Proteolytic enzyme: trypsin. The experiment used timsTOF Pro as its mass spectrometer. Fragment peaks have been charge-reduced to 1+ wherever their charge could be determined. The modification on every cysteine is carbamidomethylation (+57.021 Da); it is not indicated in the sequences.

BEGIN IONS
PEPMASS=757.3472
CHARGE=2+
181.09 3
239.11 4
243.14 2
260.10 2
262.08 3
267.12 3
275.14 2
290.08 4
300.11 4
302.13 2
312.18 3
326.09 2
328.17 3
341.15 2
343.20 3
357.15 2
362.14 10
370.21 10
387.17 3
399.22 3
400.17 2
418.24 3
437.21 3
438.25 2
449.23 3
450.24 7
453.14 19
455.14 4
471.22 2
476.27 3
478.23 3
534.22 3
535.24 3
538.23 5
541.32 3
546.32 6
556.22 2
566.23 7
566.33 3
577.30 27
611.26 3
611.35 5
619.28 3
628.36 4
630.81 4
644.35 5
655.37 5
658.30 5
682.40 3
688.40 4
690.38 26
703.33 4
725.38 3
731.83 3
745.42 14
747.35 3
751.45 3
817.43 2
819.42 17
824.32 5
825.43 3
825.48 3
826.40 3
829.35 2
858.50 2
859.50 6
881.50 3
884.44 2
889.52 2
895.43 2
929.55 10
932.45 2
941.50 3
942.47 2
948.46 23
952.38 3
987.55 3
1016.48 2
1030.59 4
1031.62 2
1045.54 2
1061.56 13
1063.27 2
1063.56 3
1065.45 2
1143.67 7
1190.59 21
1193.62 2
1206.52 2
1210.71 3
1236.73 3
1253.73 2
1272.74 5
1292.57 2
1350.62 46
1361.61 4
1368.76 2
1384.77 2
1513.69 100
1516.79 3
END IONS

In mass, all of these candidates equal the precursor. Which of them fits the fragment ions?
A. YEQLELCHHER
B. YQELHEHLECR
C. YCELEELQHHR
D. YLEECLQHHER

C; YCELEELQHHR.

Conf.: confident, 99%
Fragment annotation: y2+ = 312.18; y3+ = 449.23; b3+ = 453.14; a4+ = 538.23; b4+ = 566.23; y4+ = 577.30; y5+ = 690.38; y6+ = 819.42; b6+ = 824.32; y7+ = 948.46; y8+ = 1061.56; b8+ = 1065.45; y9+ = 1190.59; y10+ = 1350.62; precursor+ = 1513.69